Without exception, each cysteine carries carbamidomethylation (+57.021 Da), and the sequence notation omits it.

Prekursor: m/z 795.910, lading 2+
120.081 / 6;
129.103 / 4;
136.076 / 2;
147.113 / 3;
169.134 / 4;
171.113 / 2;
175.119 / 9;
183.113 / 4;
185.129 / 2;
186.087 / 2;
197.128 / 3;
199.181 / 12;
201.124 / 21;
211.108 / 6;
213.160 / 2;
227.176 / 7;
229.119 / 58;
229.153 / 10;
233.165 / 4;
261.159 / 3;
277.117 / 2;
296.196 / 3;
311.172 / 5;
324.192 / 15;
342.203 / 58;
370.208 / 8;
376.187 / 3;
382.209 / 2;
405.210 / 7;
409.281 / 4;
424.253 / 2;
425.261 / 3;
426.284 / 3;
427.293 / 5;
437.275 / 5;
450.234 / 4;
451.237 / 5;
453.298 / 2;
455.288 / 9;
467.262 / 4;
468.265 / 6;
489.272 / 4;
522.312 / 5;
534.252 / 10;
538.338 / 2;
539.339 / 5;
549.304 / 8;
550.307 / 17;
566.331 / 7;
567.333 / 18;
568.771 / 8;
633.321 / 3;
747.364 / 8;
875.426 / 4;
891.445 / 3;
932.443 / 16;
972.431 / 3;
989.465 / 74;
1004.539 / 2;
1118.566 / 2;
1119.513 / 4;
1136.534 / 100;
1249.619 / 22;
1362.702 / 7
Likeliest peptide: EVLIFGGQNVETER (0.99)
Monoisotopic mass: 1589.8049 Da
Backbone bonds with an ion: 11 of 13
Taxon: Photorhabdus laumondii
Precursor neutral mass: 1589.805 Da
Fragment assignments:
immonium F	120.081
y1	175.119
internal GQ	186.087
internal LI-28	199.181
a2	201.124
b2-18	211.108
internal VL	213.160
internal LI	227.176
b2	229.119
internal IF-28	233.165
internal IF	261.159
b3-18	324.192
b3	342.203
y3	405.210
a4	427.293
b4-18	437.275
b4	455.288
y4	534.252
y10(2+)	568.771
y5	633.321
y6	747.364
y7	875.426
y8	932.443
y9-17	972.431
y9	989.465
y10-17	1119.513
y10	1136.534
y11	1249.619
y12	1362.702

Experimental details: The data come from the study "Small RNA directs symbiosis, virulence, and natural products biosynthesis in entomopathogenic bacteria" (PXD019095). Sample from Photorhabdus laumondii. Proteins were digested with trypsin. Measured on Q Exactive.